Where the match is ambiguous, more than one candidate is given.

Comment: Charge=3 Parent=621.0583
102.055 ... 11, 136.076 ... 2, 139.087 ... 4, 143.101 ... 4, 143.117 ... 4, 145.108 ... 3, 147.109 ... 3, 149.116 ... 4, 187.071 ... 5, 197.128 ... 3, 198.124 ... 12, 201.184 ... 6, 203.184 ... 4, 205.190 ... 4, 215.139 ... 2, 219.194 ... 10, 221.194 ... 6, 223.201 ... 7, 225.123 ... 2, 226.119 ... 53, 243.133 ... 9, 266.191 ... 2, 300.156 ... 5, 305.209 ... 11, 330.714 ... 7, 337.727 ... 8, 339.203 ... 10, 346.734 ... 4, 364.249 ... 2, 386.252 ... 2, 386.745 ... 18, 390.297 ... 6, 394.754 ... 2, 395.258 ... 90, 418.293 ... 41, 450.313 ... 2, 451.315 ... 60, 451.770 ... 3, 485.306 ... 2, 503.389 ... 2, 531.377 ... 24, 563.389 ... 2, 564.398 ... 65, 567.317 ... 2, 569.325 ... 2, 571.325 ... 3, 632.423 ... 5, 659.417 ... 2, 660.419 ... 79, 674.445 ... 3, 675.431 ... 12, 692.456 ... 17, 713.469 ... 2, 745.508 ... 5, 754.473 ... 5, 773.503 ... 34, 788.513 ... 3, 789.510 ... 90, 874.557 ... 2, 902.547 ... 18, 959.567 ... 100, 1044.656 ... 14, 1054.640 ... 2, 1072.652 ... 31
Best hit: (+304.21)-ILEIEGLPQLK(+304.21), probability 0.99
PTMs: an iTRAQ 8-plex tag on the N-terminus and an iTRAQ 8-plex tag on K11 | Theoretical neutral mass: 1860.1546 Da | Mass error: -0.8 ppm | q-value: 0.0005 | Protein: Aconitate hydratase B (PHATRDRAFT_26290, B7FUR4) | Protein positions: 691-701 | Precursor neutral mass: 1860.153 Da | Residues the ladder does not order: none
Ions assigned:
102.055 ... 11 "imm. E", 136.076 ... 2 "unassigned", 139.087 ... 4 "unassigned", 143.101 ... 4 "unassigned", 143.117 ... 4 "unassigned", 145.108 ... 3 "unassigned", 147.109 ... 3 "unassigned", 149.116 ... 4 "unassigned", 187.071 ... 5 "EG internal", 197.128 ... 3 "unassigned", 198.124 ... 12 "PQ-CO internal", 201.184 ... 6 "unassigned", 203.184 ... 4 "unassigned", 205.190 ... 4 "unassigned", 215.139 ... 2 "LE-CO internal", 219.194 ... 10 "unassigned", 221.194 ... 6 "unassigned", 223.201 ... 7 "unassigned", 225.123 ... 2 "LE-H2O internal", 226.119 ... 53 "PQ internal", 243.133 ... 9 "LE internal", 266.191 ... 2 "unassigned", 300.156 ... 5 "IEG internal", 305.209 ... 11 "cleaved tag", 330.714 ... 7 "unassigned", 337.727 ... 8 "unassigned", 339.203 ... 10 "LPQ internal", 346.734 ... 4 "y3²⁺", 364.249 ... 2 "unassigned", 386.252 ... 2 "unassigned", 386.745 ... 18 "y4-NH3²⁺", 390.297 ... 6 "a1", 394.754 ... 2 "unassigned", 395.258 ... 90 "y4²⁺", 418.293 ... 41 "b1", 450.313 ... 2 "unassigned", 451.315 ... 60 "y1", 451.770 ... 3 "unassigned", 485.306 ... 2 "unassigned", 503.389 ... 2 "unassigned", 531.377 ... 24 "b2", 563.389 ... 2 "unassigned", 564.398 ... 65 "y2", 567.317 ... 2 "unassigned", 569.325 ... 2 "unassigned", 571.325 ... 3 "unassigned", 632.423 ... 5 "a3", 659.417 ... 2 "unassigned", 660.419 ... 79 "b3", 674.445 ... 3 "y3-H2O", 675.431 ... 12 "y3-NH3", 692.456 ... 17 "y3", 713.469 ... 2 "unassigned", 745.508 ... 5 "a4", 754.473 ... 5 "unassigned", 773.503 ... 34 "b4", 788.513 ... 3 "unassigned", 789.510 ... 90 "y4", 874.557 ... 2 "unassigned", 902.547 ... 18 "b5", 959.567 ... 100 "b6", 1044.656 ... 14 "a7", 1054.640 ... 2 "b7-H2O", 1072.652 ... 31 "b7"

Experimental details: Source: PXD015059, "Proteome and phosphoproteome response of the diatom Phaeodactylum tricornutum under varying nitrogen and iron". Species of origin: Phaeodactylum tricornutum. The sample: material: cells. Digestion enzyme: trypsin. Spectrometer: LTQ Orbitrap Velos.